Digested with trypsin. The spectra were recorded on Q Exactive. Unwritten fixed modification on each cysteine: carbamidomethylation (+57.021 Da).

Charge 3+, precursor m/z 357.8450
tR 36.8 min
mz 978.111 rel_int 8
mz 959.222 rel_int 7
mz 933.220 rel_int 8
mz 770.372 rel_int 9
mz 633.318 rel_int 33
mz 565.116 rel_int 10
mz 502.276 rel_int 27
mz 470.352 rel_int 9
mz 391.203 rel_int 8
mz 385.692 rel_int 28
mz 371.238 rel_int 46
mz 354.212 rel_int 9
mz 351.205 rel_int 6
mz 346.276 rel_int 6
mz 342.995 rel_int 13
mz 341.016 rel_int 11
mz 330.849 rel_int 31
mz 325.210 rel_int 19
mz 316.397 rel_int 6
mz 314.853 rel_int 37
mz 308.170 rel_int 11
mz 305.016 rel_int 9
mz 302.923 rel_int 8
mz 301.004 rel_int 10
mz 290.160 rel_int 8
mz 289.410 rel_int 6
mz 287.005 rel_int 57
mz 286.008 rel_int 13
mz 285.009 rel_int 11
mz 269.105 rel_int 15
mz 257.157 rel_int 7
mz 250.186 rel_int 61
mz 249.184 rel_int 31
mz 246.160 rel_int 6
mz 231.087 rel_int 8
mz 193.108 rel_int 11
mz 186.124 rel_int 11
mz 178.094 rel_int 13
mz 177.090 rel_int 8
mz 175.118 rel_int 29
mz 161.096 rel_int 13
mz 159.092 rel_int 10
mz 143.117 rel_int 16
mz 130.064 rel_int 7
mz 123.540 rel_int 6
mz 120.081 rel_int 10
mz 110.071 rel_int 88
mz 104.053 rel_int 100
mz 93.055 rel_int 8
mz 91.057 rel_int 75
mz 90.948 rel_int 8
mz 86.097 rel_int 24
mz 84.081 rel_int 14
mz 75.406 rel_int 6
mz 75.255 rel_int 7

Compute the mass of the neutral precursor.
1070.513 Da [(m/z − 1.00728) × 3].

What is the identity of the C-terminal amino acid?
R (arginine).

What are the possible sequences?
MGIHMMPVR (almost certain)

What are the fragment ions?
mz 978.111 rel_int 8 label unassigned
mz 959.222 rel_int 7 label unassigned
mz 933.220 rel_int 8 label unassigned
mz 770.372 rel_int 9 label y6
mz 633.318 rel_int 33 label y5
mz 565.116 rel_int 10 label unassigned
mz 502.276 rel_int 27 label y4
mz 470.352 rel_int 9 label unassigned
mz 391.203 rel_int 8 label unassigned
mz 385.692 rel_int 28 label y6^2
mz 371.238 rel_int 46 label y3
mz 354.212 rel_int 9 label y3-17
mz 351.205 rel_int 6 label unassigned
mz 346.276 rel_int 6 label unassigned
mz 342.995 rel_int 13 label unassigned
mz 341.016 rel_int 11 label unassigned
mz 330.849 rel_int 31 label unassigned
mz 325.210 rel_int 19 label unassigned
mz 316.397 rel_int 6 label unassigned
mz 314.853 rel_int 37 label unassigned
mz 308.170 rel_int 11 label int(GIH)
mz 305.016 rel_int 9 label unassigned
mz 302.923 rel_int 8 label unassigned
mz 301.004 rel_int 10 label unassigned
mz 290.160 rel_int 8 label unassigned
mz 289.410 rel_int 6 label unassigned
mz 287.005 rel_int 57 label unassigned
mz 286.008 rel_int 13 label unassigned
mz 285.009 rel_int 11 label unassigned
mz 269.105 rel_int 15 label unassigned
mz 257.157 rel_int 7 label y2-17
mz 250.186 rel_int 61 label unassigned
mz 249.184 rel_int 31 label unassigned
mz 246.160 rel_int 6 label unassigned
mz 231.087 rel_int 8 label unassigned
mz 193.108 rel_int 11 label unassigned
mz 186.124 rel_int 11 label y3^2
mz 178.094 rel_int 13 label unassigned
mz 177.090 rel_int 8 label unassigned
mz 175.118 rel_int 29 label y1
mz 161.096 rel_int 13 label unassigned
mz 159.092 rel_int 10 label unassigned
mz 143.117 rel_int 16 label unassigned
mz 130.064 rel_int 7 label unassigned
mz 123.540 rel_int 6 label unassigned
mz 120.081 rel_int 10 label unassigned
mz 110.071 rel_int 88 label immonium H
mz 104.053 rel_int 100 label immonium M
mz 93.055 rel_int 8 label unassigned
mz 91.057 rel_int 75 label unassigned
mz 90.948 rel_int 8 label unassigned
mz 86.097 rel_int 24 label immonium L/I
mz 84.081 rel_int 14 label unassigned
mz 75.406 rel_int 6 label unassigned
mz 75.255 rel_int 7 label unassigned

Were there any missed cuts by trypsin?
No.

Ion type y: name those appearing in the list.
y1, y3, y4, y5 and y6.

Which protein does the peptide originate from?
Putative Serine protease (NITMOv2_1350, A0A0K2G9Z8), residues 253 to 261.

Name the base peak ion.
mz=104.053; ion=immonium M; description=the immonium ion of methionine